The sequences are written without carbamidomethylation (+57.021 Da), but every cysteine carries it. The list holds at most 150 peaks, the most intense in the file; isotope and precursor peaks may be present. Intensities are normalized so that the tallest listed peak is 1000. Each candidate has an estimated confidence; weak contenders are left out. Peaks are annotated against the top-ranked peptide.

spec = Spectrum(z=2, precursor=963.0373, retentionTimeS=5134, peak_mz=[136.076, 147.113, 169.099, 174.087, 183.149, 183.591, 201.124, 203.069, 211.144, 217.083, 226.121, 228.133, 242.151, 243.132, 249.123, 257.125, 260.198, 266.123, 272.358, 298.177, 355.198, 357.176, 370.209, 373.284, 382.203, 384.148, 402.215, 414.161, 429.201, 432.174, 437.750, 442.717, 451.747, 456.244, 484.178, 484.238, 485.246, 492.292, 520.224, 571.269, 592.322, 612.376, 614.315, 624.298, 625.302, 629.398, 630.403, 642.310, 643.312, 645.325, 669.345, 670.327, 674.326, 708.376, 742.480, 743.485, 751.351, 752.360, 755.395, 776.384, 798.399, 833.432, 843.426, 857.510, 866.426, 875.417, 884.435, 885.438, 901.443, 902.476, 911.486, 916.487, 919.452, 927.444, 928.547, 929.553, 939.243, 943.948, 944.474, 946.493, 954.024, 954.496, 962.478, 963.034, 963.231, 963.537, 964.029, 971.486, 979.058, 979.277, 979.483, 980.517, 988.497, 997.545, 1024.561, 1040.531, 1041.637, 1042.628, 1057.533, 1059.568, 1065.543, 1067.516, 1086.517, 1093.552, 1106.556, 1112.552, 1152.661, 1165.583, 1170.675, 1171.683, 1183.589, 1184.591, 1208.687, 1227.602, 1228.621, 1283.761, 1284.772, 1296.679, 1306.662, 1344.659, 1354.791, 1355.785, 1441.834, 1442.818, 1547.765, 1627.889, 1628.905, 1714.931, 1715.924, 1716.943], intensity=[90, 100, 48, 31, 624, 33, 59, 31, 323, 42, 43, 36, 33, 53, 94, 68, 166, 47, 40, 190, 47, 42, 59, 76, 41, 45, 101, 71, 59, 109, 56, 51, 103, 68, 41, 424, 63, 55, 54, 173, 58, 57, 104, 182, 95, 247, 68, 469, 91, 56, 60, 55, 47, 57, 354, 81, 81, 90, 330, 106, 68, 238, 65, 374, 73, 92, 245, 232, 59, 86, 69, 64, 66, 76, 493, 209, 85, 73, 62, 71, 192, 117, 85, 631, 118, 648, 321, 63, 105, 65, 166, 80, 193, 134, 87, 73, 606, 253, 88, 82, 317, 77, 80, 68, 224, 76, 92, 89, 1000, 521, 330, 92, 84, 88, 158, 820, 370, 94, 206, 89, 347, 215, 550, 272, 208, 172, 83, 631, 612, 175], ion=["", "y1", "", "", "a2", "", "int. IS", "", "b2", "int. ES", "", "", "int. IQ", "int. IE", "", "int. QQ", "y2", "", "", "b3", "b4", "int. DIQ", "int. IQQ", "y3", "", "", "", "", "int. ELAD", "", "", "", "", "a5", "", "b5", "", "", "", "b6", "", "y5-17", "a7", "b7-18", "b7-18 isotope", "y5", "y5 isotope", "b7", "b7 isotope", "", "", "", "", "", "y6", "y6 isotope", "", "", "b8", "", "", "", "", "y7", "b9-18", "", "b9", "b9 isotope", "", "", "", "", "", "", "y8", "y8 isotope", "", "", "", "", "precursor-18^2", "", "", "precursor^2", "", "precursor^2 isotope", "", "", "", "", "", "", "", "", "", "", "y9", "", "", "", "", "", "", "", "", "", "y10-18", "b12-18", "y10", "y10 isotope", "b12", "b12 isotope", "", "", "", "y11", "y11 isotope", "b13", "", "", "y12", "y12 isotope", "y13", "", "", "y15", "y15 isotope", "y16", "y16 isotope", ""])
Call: PISGESAIELADIQQILK
Match confidence: 0.99
Mods: none
Elemental formula: C85H145N21O29
Monoisotopic mass: 1924.0517 Da
Error: +4.3 ppm
Bond coverage: 15 of 17
Protein match: Ras-responsive element-binding protein 1 (RREB1, Q92766)
Protein positions: 458-475
Taxon: Homo sapiens
Neutral mass: 1924.060 Da
Order not fixed by the main ion series: P1-I2

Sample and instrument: The sample analysed here came from Homo sapiens. Sample conditions: strain: U2OS; treatment: hydroxyurea; time: 24 h; extract: His10-SUMO-2 conjugate purification (denaturing). Proteolytic enzyme: trypsin. Which fragmentation method? HCD.